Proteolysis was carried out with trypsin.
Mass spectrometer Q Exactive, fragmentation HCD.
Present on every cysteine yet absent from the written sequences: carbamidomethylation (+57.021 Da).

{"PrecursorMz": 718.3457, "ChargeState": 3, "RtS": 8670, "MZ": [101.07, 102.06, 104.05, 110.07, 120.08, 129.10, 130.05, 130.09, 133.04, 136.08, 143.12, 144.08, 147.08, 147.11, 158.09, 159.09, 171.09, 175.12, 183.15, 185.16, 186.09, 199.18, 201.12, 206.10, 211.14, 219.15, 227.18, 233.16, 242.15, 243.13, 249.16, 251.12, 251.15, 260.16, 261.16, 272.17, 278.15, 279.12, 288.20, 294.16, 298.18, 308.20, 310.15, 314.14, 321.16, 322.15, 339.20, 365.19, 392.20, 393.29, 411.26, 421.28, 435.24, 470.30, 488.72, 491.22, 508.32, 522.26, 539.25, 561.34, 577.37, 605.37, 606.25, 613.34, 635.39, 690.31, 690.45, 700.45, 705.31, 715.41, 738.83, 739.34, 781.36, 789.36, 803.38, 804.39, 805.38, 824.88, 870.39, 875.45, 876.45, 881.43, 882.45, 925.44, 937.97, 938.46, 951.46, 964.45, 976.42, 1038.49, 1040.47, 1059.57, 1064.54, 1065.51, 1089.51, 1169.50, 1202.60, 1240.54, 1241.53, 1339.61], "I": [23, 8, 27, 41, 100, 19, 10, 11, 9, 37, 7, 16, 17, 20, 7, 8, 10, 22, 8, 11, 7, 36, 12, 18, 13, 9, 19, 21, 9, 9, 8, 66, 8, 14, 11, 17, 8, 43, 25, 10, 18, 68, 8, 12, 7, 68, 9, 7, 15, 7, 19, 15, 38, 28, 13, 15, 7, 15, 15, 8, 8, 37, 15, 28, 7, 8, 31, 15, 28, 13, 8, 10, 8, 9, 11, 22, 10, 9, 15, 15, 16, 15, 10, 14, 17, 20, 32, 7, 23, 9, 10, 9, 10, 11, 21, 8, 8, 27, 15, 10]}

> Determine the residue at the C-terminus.
Lysine [K].

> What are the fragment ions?
- 102.06: imm E
- 104.05: imm M
- 110.07: imm H
- 120.08: imm F
- 129.10: y1-H2O
- 130.09: y1-NH3
- 147.11: y1
- 251.12: a2
- 278.15: y2
- 279.12: b2
- 310.15: int. ATH
- 365.19: y3
- 392.20: b3
- 539.25: y5
- 738.83: y14²⁺
- 739.34: y14²⁺ isotope
- 781.36: y7
- 789.36: y15²⁺
- 824.88: y16²⁺
- 881.43: y17²⁺
- 925.44: y9
- 937.97: y18²⁺
- 938.46: b18²⁺
- 1040.47: y10
- 1169.50: y11
- 1240.54: y12
- 1339.61: y13

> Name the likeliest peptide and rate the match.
{"MFLLATHVAEDGSEISSSMK": "99%"}

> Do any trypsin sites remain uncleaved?
The peptide contains none.

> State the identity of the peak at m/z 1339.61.
The signal at m/z 1339.61 corresponds to y13, namely the last 13 residues (VAEDGSEISSSMK), charge 1+.